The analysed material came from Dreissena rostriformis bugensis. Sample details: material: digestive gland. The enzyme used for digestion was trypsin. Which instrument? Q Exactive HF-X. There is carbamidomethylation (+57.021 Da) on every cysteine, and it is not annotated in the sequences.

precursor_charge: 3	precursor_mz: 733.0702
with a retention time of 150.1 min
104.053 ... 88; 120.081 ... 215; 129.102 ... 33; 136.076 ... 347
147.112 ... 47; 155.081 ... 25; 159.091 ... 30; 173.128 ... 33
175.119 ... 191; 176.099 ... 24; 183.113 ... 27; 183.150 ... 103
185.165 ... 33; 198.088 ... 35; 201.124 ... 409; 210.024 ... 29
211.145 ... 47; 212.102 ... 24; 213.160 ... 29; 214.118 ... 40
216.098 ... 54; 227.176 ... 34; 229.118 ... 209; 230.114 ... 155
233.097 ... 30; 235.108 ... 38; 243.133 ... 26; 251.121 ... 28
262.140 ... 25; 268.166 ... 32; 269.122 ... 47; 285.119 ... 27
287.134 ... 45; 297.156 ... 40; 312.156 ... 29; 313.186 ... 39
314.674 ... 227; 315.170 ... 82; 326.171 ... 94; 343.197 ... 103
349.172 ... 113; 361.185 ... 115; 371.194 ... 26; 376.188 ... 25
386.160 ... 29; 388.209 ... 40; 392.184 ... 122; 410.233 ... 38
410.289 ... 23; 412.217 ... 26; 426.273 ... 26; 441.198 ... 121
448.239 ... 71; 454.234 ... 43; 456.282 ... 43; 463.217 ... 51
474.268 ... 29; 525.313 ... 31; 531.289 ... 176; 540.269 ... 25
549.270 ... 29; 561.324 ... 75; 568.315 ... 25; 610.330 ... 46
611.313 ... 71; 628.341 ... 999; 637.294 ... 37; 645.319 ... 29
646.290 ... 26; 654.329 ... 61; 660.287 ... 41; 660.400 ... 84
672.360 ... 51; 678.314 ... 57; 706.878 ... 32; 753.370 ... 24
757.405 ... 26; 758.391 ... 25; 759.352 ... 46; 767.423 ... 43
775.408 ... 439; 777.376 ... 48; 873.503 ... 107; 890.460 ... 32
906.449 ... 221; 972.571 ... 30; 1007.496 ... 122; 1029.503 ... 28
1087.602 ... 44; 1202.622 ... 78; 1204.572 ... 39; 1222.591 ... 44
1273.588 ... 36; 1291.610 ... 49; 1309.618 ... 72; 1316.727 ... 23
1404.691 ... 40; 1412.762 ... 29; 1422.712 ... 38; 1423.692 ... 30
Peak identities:
147.112 y1 +K
262.140 y2 +D
349.172 y3 +S
448.239 y4 +V
561.324 y5 +L
873.503 y8 +NVV
972.571 y9 +V
1087.602 y10 +D
1202.622 y11 +D
1412.762 y13 +PL
706.878 y13²⁺
230.114 b2 +TQ
343.197 b3 +L
456.282 b4 +I
672.360 b6 +ES
129.102 y1-H2O
212.102 b2-H2O
326.171 b3-NH3
767.423 b7-H2O
Top hit: TQLIESIPLDDVNVVLVSDK
Match confidence: almost certain, 99%
Modifications: none | Elemental formula: C97H165N23O34 | Error: -0.1 ppm | Explained intensity: 15% | Bond coverage: 14 of 19 | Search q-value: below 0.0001 | Protein match: Uncharacterized protein (DPMN_026635, A0A9D4LRI0) | Location: 168-187 | Order not fixed by the main ion series: T1-Q2, E5-S6, P8-L9, N13-V15
Probably co-isolated: DLYANTVLSGGTTMFPGIADR, charge 3, m/z 733.69; its peaks: y1 175.119, b2 229.118, y3 361.185, b3 392.184, b4 463.217, y4 474.268, y5 531.289, y6 628.341, y7 775.408, b7 777.376, b8 890.460, y8 906.449, y9 1007.496, y12 1222.591, y13 1309.618, y14 1422.712